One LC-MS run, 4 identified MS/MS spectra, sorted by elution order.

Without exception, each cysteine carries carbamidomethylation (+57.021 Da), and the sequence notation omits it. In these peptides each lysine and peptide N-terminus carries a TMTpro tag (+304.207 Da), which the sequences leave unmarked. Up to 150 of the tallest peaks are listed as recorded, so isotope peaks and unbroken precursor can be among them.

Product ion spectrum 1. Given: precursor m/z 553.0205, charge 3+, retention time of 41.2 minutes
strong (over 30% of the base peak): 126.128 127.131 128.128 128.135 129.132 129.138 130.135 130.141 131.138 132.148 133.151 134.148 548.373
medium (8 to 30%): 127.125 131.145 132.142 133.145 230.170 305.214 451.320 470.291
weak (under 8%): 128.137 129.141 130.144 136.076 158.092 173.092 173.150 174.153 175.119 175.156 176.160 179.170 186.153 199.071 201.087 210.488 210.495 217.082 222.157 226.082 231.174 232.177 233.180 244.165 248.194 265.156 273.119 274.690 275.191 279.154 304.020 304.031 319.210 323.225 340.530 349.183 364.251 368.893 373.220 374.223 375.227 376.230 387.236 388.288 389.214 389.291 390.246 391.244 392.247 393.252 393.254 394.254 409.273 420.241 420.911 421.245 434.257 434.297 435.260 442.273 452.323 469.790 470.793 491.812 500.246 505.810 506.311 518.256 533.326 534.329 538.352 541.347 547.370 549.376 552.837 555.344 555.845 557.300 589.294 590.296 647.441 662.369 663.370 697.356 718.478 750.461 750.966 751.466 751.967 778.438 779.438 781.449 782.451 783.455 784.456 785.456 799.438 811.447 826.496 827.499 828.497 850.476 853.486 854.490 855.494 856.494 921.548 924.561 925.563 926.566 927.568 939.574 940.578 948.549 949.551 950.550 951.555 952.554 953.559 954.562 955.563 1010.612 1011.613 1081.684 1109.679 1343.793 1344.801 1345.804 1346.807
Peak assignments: 451.32 = y(1) +K; 548.37 = y(2) +P; 274.69 = y(2)++; 647.44 = y(3) +V; 718.48 = y(4) +A; 392.25 = b(1) +S; 939.57 = b(3) +KD; 470.29 = b(3)++; 1010.61 = b(4) +A; 505.81 = b(4)++; 1109.68 = b(5) +V; 555.34 = b(5)++; 434.30 = y(1)-NH3; 364.25 = a(1); 1081.68 = a(5); 305.21 = cleaved tag; 126.13 = tag reporter; 127.13 = tag reporter; 127.13 = tag reporter; 128.13 = tag reporter; 128.14 = tag reporter; 128.14 = tag reporter; 129.13 = tag reporter; 129.14 = tag reporter; 129.14 = tag reporter; 130.14 = tag reporter; 130.14 = tag reporter; 130.14 = tag reporter; 131.14 = tag reporter; 131.15 = tag reporter; 132.14 = tag reporter; 132.15 = tag reporter; 133.15 = tag reporter; 133.15 = tag reporter; 134.15 = tag reporter; 275.19 = y(2)++ M+1; 393.25 = b(1) M+1; 452.32 = y(1) M+1; 470.79 = b(3)++ M+1; 506.31 = b(4)++ M+1; 549.38 = y(2) M+1; 555.85 = b(5)++ M+1; 940.58 = b(3) M+1; 1011.61 = b(4) M+1
Assignment: SKDAVPK 99%
Calculated mass: 1656.0392 Da

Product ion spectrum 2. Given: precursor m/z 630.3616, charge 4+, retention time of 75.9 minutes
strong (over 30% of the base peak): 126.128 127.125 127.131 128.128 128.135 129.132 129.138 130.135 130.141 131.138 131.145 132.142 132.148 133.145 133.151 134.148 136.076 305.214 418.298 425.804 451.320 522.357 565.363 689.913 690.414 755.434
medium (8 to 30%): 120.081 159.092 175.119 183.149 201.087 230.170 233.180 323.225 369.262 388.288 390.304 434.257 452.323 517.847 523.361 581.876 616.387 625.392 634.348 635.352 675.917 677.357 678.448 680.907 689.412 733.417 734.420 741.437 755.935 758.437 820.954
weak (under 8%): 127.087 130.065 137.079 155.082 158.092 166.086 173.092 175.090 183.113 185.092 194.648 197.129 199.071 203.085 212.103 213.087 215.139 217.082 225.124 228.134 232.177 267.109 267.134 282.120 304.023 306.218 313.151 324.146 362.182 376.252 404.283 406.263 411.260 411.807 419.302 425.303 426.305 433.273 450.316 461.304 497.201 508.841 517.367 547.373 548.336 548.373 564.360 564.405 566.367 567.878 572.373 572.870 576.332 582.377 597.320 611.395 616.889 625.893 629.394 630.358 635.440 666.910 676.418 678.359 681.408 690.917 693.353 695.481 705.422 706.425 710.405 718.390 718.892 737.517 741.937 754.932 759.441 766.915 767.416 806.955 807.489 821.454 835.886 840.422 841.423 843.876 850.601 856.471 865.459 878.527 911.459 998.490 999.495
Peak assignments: 451.32 = y(1) +K; 565.36 = y(2) +N; 678.45 = y(3) +I; 807.49 = y(4) +E; 878.53 = y(5) +A; 737.52 = b(1) +K; 369.26 = b(1)++; 850.60 = b(2) +L; 425.80 = b(2)++; 517.85 = b(4)++ +PS; 581.88 = b(5)++ +Q; 625.39 = b(6)++ +S; 689.91 = b(7)++ +E; 755.43 = b(8)++ +M; 820.95 = b(9)++ +M; 856.47 = b(10)++ +A; 548.34 = y(2)-NH3; 508.84 = b(4)-H2O++; 572.87 = b(5)-H2O++; 616.39 = b(6)-H2O++; 680.91 = b(7)-H2O++; 630.36 = precursor++++; 173.09 = AE-CO internal; 175.09 = MA-CO internal; 185.09 = PS internal; 199.07 = SE-H2O internal; 201.09 = AE internal; 203.09 = MA internal; 217.08 = SE internal; 228.13 = IN internal; 313.15 = PSQ internal; 305.21 = cleaved tag; 126.13 = tag reporter; 127.13 = tag reporter; 127.13 = tag reporter; 128.13 = tag reporter; 128.14 = tag reporter; 129.13 = tag reporter; 129.14 = tag reporter; 130.14 = tag reporter; 130.14 = tag reporter; 131.14 = tag reporter; 131.15 = tag reporter; 132.14 = tag reporter; 132.15 = tag reporter; 133.15 = tag reporter; 133.15 = tag reporter; 134.15 = tag reporter; 306.22 = cleaved tag M+1; 426.31 = b(2)++ M+1; 452.32 = y(1) M+1; 566.37 = y(2) M+1; 582.38 = b(5)++ M+1; 616.89 = b(6)-H2O++ M+1; 625.89 = b(6)++ M+1; 681.41 = b(7)-H2O++ M+1; 690.41 = b(7)++ M+1; 690.92 = b(7)++ M+2; 755.94 = b(8)++ M+1; 821.45 = b(9)++ M+1
Assignment: KLPSQSEMMAEINK 99%
Calculated mass: 2517.4117 Da
Protein match: Flavin-containing monooxygenase 5 (Fmo5, Q8K4C0)

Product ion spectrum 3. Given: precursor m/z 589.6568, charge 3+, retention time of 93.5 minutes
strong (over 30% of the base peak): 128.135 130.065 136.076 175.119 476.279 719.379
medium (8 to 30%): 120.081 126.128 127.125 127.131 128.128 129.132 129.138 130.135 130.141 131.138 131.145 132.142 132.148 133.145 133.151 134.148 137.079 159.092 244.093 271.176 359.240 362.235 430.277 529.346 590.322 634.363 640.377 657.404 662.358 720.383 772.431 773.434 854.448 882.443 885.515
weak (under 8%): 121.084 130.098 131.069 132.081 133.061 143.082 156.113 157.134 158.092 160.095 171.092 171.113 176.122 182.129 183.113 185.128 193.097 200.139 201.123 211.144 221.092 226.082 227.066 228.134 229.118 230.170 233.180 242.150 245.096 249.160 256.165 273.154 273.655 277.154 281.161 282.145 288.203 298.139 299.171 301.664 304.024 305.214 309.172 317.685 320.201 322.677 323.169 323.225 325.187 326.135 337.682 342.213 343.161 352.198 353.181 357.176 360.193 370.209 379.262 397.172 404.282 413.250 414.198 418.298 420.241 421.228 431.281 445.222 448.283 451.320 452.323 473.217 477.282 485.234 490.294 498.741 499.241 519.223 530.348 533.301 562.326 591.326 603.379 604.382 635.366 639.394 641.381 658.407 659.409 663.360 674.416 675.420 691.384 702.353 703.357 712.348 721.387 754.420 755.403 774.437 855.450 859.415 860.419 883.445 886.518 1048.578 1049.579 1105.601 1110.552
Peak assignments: 175.12 = y(1) +R; 288.20 = y(2) +L; 359.24 = y(3) +A; 430.28 = y(4) +A; 529.35 = y(5) +V; 657.40 = y(6) +Q; 772.43 = y(7) +D; 885.52 = y(8) +L; 1048.58 = y(9) +Y; 1105.60 = y(10) +G; 362.24 = b(1) +G; 476.28 = b(2) +N; 662.36 = b(3) +W; 719.38 = b(4) +G; 882.44 = b(5) +Y; 1110.55 = b(7) +LD; 158.09 = y(1)-NH3; 271.18 = y(2)-NH3; 342.21 = y(3)-NH3; 413.25 = y(4)-NH3; 640.38 = y(6)-NH3; 754.42 = y(7)-H2O; 755.40 = y(7)-NH3; 702.35 = b(4)-NH3; 448.28 = a(2); 634.36 = a(3); 691.38 = a(4); 854.45 = a(5); 143.08 = AA internal; 157.13 = AL-CO internal; 171.11 = VA internal; 185.13 = AL internal; 193.10 = GY-CO internal; 200.14 = QV-CO internal; 201.12 = LD-CO internal; 221.09 = GY internal; 228.13 = QV internal; 229.12 = LD internal; 242.15 = VAA internal; 244.09 = DQ internal; 249.16 = YL-CO internal; 256.17 = AAL internal; 277.15 = YL internal; 299.17 = QVA internal; 343.16 = DQV internal; 357.18 = LDQ internal; 370.21 = QVAA internal; 414.20 = DQVA internal; 136.08 = imm Y; 159.09 = imm W; 305.21 = cleaved tag; 126.13 = tag reporter; 127.13 = tag reporter; 127.13 = tag reporter; 128.13 = tag reporter; 128.14 = tag reporter; 129.13 = tag reporter; 129.14 = tag reporter; 130.14 = tag reporter; 130.14 = tag reporter; 131.14 = tag reporter; 131.15 = tag reporter; 132.14 = tag reporter; 132.15 = tag reporter; 133.15 = tag reporter; 133.15 = tag reporter; 134.15 = tag reporter; 137.08 = imm Y M+1; 160.10 = imm W M+1; 176.12 = y(1) M+1; 245.10 = DQ internal M+1; 431.28 = y(4) M+1; 477.28 = b(2) M+1; 530.35 = y(5) M+1; 635.37 = a(3) M+1; 641.38 = y(6)-NH3 M+1; 658.41 = y(6) M+1; 659.41 = y(6) M+2; 663.36 = b(3) M+1; 703.36 = b(4)-NH3 M+1; 720.38 = b(4) M+1; 721.39 = b(4) M+2; 773.43 = y(7) M+1; 774.44 = y(7) M+2; 855.45 = a(5) M+1; 883.45 = b(5) M+1; 886.52 = y(8) M+1; 1049.58 = y(9) M+1
Assignment: GNWGYLDQVAALR 99%
Calculated mass: 1765.9436 Da

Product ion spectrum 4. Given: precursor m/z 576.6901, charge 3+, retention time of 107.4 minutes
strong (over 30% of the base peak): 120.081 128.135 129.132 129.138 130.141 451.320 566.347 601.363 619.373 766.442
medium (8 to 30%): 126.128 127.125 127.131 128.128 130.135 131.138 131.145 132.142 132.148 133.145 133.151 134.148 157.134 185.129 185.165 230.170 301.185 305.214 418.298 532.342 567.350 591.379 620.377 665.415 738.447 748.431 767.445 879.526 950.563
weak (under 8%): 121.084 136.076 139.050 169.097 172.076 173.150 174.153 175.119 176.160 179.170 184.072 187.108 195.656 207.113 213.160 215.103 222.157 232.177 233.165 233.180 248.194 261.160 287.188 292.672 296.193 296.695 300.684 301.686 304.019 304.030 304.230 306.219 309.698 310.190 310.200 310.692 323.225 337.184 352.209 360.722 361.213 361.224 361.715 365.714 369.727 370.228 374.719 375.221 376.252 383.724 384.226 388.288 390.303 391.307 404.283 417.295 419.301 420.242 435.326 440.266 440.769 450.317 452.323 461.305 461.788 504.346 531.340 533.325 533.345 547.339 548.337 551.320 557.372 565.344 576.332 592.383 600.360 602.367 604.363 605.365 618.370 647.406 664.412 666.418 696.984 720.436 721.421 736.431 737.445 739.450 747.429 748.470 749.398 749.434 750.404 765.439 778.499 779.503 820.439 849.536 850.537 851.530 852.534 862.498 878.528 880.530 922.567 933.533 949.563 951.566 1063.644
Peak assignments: 451.32 = y(1) +K; 566.35 = y(2) +D; 665.42 = y(3) +V; 778.50 = y(4) +L; 849.54 = y(5) +A; 418.30 = b(1) +L; 532.34 = b(2) +N; 619.37 = b(3) +S; 766.44 = b(4) +F; 879.53 = b(5) +I; 950.56 = b(6) +A; 1063.64 = b(7) +L; 548.34 = y(2)-H2O; 647.41 = y(3)-H2O; 601.36 = b(3)-H2O; 748.43 = b(4)-H2O; 862.50 = b(5)-NH3; 933.53 = b(6)-NH3; 390.30 = a(1); 504.35 = a(2); 591.38 = a(3); 738.45 = a(4); 851.53 = a(5); 922.57 = a(6); 157.13 = IA-CO internal; 185.13 = IA internal; 185.17 = LV-CO internal; 187.11 = VD-CO internal; 213.16 = LV internal; 215.10 = VD internal; 233.17 = FI-CO internal; 261.16 = FI internal; 120.08 = imm F; 305.21 = cleaved tag; 126.13 = tag reporter; 127.13 = tag reporter; 127.13 = tag reporter; 128.13 = tag reporter; 128.14 = tag reporter; 129.13 = tag reporter; 129.14 = tag reporter; 130.14 = tag reporter; 130.14 = tag reporter; 131.14 = tag reporter; 131.15 = tag reporter; 132.14 = tag reporter; 132.15 = tag reporter; 133.15 = tag reporter; 133.15 = tag reporter; 134.15 = tag reporter; 121.08 = imm F M+1; 306.22 = cleaved tag M+1; 391.31 = a(1) M+1; 419.30 = b(1) M+1; 452.32 = y(1) M+1; 533.35 = b(2) M+1; 567.35 = y(2) M+1; 592.38 = a(3) M+1; 602.37 = b(3)-H2O M+1; 620.38 = b(3) M+1; 666.42 = y(3) M+1; 739.45 = a(4) M+1; 749.43 = b(4)-H2O M+1; 767.45 = b(4) M+1; 779.50 = y(4) M+1; 850.54 = y(5) M+1; 852.53 = a(5) M+1; 880.53 = b(5) M+1; 951.57 = b(6) M+1
Assignment: LNSFIALVDK 99%
Calculated mass: 1727.0479 Da

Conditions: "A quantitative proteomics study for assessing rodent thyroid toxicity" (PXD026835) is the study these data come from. The sample is from Rattus norvegicus. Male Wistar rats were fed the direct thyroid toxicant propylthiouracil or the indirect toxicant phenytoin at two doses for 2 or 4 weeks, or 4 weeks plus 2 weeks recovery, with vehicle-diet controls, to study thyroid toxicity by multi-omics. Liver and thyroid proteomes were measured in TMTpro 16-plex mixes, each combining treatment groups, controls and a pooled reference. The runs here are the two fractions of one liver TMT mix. The enzyme used for digestion was trypsin. Measured on Q Exactive HF (HCD).